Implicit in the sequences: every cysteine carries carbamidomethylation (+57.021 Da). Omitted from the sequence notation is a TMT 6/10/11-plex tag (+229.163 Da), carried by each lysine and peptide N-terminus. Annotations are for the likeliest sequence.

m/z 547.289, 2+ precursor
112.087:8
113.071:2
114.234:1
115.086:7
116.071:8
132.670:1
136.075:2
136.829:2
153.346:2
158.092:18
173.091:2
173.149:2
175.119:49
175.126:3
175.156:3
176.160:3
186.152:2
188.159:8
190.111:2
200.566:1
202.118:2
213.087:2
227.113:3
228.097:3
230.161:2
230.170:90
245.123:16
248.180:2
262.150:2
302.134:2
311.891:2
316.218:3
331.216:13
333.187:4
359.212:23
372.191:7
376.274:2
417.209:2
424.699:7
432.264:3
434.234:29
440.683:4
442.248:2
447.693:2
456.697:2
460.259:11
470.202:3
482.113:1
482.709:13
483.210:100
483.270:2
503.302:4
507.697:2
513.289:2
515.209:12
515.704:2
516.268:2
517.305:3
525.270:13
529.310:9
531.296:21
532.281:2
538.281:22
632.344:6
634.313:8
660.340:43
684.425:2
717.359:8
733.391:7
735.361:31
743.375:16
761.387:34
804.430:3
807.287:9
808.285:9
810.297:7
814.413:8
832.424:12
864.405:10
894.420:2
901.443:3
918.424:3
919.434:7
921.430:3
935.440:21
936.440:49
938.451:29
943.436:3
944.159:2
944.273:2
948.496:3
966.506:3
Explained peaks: 175.119 is y1 +R | 262.150 is y2 +S | 333.187 is y3 +A | 434.234 is y4 +T | 634.313 is y6 +AE | 735.361 is y7 +T | 359.212 is b1 +E | 460.259 is b2 +T | 531.296 is b3 +A | 660.340 is b4 +E | 761.387 is b5 +T | 832.424 is b6 +A | 158.092 is y1-NH3 | 245.123 is y2-NH3 | 417.209 is y4-NH3 | 442.248 is b2-H2O | 513.289 is b3-H2O | 743.375 is b5-H2O | 814.413 is b6-H2O | 901.443 is b7-H2O | 331.216 is a1 | 432.264 is a2 | 503.302 is a3 | 632.344 is a4 | 733.391 is a5 | 804.430 is a6 | 538.281 is prec-H2O++ | 173.091 is internal-TA | 302.134 is internal-TAE | 112.087 is Imm-R-NH3 | 230.170 is tag ion
Interpretation: ETAETASR (confident, 99%)
Modified residues: only the fixed ones; Calculated mass: 1092.5614 Da; Matched intensity: 54%; Source protein: PF6 protein (CHLRE_10g434400v5, Q9ATK5); Residues: 235-242; Protein's organism: Chlamydomonas reinhardtii; Observed mass: 1092.563 Da; Order taken from the database: none

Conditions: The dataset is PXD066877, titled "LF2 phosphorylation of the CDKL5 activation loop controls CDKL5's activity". Taxonomy: Chlamydomonas reinhardtii. Conditions of this sample: method: TMT 6-plex, Q Exactive Plus. Enzyme used for proteolysis: trypsin. The data were collected using HCD fragmentation.